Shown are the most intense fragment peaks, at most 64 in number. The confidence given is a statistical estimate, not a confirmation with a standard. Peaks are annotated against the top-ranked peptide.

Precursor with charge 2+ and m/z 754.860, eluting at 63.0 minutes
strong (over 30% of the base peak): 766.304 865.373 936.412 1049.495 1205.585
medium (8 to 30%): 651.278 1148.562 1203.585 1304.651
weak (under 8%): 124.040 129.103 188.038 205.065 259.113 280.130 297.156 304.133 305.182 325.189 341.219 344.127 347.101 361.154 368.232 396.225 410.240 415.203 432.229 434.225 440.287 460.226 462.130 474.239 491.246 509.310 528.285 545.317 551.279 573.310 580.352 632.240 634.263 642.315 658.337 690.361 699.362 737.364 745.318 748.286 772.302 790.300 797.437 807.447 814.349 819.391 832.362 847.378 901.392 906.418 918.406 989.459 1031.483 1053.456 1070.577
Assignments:
y3 305.18
y4 434.23
y5 491.25
y6 651.28
y7 766.30
y8 865.37
y9 936.41
y10 1049.50
y11 1148.56
y12 1205.59
y13 1304.65
b2 205.07
b3 304.13
b4 361.15
b5 460.23
b6 573.31
y1-H2O 129.10
y9-H2O 918.41
y10-H2O 1031.48
b4-CH4SO 297.16
b5-CH4SO 396.23
b6-CH4SO 509.31
a5 432.23
int GVLA 341.22
int C[Carbamidomethyl]GE 347.10
int DC[Carbamidomethyl]GE 462.13
Peptide candidates:
* GM[Oxidation]VGVLAVDC[Carbamidomethyl]GESAK (prob. 99%)
Chemical formula: C61H105N17O23S2
Theoretical neutral mass: 1507.7011 Da
Backbone bonds with an ion: 11 of 14
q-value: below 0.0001
Source protein: Putative thioredoxin (BN1205_038570, B6KPH1)
Measured neutral mass: 1507.705 Da
Order not shown by the fragments: G1-M2, S13-K15

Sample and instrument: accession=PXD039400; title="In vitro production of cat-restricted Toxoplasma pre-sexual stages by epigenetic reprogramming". Species listed for the study: Homo sapiens and Toxoplasma gondii RH. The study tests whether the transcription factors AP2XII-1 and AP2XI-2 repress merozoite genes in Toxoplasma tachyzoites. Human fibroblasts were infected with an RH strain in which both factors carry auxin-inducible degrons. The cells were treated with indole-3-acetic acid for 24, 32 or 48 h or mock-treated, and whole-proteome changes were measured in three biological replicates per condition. Experimental condition: strain: RH AP2XII-1 mAID / AP2XI-2 mAID; material: infected human foreskin fibroblast cells; genotype: AP2XII-1 and AP2XI-2 conditional double knockdown (auxin-inducible degron); treatment: indole-3-acetic acid (AP2 depletion); time: 48 h; medium: DMEM with 10% fetal bovine serum. Protease for the digest: trypsin. Which instrument? Q Exactive HF.